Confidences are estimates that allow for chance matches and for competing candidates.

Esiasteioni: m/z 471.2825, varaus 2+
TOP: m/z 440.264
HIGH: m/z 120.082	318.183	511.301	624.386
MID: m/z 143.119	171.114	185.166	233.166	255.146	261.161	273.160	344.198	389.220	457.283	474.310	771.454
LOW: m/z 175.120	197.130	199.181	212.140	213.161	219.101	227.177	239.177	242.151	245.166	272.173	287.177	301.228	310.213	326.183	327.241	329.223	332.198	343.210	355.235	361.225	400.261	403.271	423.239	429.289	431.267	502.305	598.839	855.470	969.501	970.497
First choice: GLFLAPAPR [99%]
PTMs: none | Share of listed intensity explained: 79% | Bond coverage: 7 of 8 | Taxon: Homo sapiens
Fragment ions:
175.12,y1
272.17,y2
343.21,y3
440.26,y4
511.30,y5
624.39,y6
771.45,y7
171.11,b2
318.18,b3
431.27,b4
502.31,b5
255.15,y2-NH3
326.18,y3-NH3
423.24,y4-NH3
143.12,a2
403.27,a4
474.31,a5
233.17,internal-LF-CO
261.16,internal-LF
332.20,internal-FLA
120.08,Imm-F

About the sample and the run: The specimen is from Homo sapiens. The spectra were recorded with HCD fragmentation.